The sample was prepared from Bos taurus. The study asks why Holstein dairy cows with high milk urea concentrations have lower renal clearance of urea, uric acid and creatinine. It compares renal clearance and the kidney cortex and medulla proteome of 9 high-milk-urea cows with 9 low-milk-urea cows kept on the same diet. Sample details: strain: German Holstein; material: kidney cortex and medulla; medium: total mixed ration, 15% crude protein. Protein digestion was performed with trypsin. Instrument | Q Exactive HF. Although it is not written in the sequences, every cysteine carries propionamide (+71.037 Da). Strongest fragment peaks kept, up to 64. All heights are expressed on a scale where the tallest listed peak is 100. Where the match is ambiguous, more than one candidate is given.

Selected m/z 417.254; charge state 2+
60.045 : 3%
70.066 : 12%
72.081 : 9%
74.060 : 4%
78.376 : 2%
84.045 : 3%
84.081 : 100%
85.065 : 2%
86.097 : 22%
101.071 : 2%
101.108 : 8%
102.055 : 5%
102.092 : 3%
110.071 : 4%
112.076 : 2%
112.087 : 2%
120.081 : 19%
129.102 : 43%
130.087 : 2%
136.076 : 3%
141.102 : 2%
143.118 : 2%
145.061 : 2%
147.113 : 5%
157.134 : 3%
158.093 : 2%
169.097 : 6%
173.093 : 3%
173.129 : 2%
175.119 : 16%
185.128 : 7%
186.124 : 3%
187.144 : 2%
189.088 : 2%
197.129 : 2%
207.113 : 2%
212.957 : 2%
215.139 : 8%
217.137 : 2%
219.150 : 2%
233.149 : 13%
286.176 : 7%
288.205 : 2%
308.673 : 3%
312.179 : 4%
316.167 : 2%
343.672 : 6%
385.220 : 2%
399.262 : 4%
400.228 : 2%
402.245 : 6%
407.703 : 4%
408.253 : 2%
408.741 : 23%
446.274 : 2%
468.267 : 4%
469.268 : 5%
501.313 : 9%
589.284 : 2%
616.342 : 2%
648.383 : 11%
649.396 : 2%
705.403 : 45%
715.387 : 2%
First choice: KGFVNIR
How sure: very high, 99%
Modified residues: none | Molecular formula: C38H64N12O9 | Calculated mass: 832.4919 Da | Share of listed intensity explained: 59% | Cleavages seen: 6 of 6 | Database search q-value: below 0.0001
Interpreted peaks: 72.08 imm V; 84.08 imm K-NH3; 86.10 imm L/I; 101.11 a(1); 112.09 imm R-NH3; 120.08 imm F; 158.09 y(1)-NH3; 169.10 b(2)-NH3; 175.12 y(1); 186.12 b(2); 288.21 y(2); 316.17 b(3)-NH3; 385.22 y(3)-NH3; 402.25 y(3); 408.74 p-NH3^2; 501.31 y(4); 648.38 y(5); 705.40 y(6)